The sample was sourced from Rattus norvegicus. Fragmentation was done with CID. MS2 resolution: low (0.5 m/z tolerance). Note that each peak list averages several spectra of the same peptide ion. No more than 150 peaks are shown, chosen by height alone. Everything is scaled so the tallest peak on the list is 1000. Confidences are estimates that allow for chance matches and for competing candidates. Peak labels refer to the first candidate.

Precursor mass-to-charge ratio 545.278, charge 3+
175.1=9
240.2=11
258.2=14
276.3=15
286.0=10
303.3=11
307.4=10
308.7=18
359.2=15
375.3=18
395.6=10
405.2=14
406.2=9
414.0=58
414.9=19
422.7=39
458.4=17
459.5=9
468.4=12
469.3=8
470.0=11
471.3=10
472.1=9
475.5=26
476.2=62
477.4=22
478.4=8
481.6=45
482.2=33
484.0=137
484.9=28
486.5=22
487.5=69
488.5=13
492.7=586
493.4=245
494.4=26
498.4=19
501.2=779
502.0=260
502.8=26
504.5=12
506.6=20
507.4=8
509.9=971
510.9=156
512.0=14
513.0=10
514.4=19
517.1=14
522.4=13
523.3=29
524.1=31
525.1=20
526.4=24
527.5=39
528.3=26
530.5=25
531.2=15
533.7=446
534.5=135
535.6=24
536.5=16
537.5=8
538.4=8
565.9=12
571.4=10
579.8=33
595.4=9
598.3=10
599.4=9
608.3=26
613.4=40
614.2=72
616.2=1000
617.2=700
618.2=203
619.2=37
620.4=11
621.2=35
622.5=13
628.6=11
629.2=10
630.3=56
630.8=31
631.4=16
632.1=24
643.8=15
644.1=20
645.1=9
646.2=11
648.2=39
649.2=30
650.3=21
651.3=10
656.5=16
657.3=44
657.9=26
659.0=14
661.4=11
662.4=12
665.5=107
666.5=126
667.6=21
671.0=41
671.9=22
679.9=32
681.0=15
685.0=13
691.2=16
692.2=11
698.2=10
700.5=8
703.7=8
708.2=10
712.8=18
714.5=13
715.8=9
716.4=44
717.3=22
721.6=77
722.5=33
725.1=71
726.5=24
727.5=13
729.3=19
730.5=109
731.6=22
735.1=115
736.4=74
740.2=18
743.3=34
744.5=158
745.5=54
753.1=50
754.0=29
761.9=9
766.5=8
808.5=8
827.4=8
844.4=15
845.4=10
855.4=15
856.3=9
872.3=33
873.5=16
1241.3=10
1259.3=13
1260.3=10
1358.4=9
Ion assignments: 422.7 y7^2+, 476.2 y4, 477.4 y4 M+1, 501.2 y9-H2O^2+ or y9-NH3^2+, 509.9 y9^2+, 579.8 b10^2+, 613.4 y5, 616.2 b5, 630.3 b11^2+, 679.9 b12^2+, 716.4 y6, 717.3 y6 M+1, 744.5 b13^2+
Likeliest peptide: IFVQKCAQCHTVEK
Estimated confidence: very strong, 99%
Runners-up: none
Molecular formula: C71H116N20O20S2 | Calculated mass: 1632.8116 Da | Explained intensity: 36% | Bond coverage: 8 of 13 | Residues the ladder does not order: I1-K5, C6-A7